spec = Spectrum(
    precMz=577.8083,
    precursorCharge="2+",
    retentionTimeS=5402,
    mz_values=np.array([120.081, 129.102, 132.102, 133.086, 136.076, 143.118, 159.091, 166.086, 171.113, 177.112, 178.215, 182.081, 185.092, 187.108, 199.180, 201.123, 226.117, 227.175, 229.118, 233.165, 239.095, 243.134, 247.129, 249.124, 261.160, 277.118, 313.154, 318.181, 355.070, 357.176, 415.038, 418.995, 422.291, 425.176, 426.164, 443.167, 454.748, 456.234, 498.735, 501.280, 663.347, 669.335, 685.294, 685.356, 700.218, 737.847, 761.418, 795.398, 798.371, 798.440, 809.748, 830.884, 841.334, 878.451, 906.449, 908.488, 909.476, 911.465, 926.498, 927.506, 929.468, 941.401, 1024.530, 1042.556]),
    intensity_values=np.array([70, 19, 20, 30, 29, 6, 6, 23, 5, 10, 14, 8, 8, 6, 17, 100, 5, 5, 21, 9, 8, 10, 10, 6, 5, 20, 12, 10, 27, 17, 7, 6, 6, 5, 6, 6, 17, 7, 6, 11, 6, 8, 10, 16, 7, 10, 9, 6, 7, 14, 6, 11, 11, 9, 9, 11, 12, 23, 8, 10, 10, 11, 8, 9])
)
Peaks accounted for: 201.123 [a2]; 120.081 [Imm-F]; 136.076 [Imm-Y]; 229.118 [b2]; 132.102 [y1]; 357.176 [b3]; 454.748 [b7++]; 685.356 [y5]; 798.440 [y6]; 909.476 [y7-NH3]; 908.488 [b7]; 247.129 [y2]; 761.418 [b6]; 926.498 [y7]; 426.164 [YFD internal]
Best candidate: DIQLKYFDL
Probability correct: 99%
PTMs: none; Formula: C55H83N11O16; Matched intensity: 42%; Bond coverage: 6 of 8; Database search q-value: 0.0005; Neutral mass: 1153.602 Da

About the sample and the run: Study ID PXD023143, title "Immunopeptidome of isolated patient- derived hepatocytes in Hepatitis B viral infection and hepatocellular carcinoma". Sample species: Homo sapiens. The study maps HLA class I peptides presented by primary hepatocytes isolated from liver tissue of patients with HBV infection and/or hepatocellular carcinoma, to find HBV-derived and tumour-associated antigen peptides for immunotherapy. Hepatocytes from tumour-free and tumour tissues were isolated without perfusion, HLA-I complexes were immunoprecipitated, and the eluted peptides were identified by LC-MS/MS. Digestion: none; peptides measured without protease treatment. Spectra were recorded on Orbitrap Fusion Lumos using HCD fragmentation.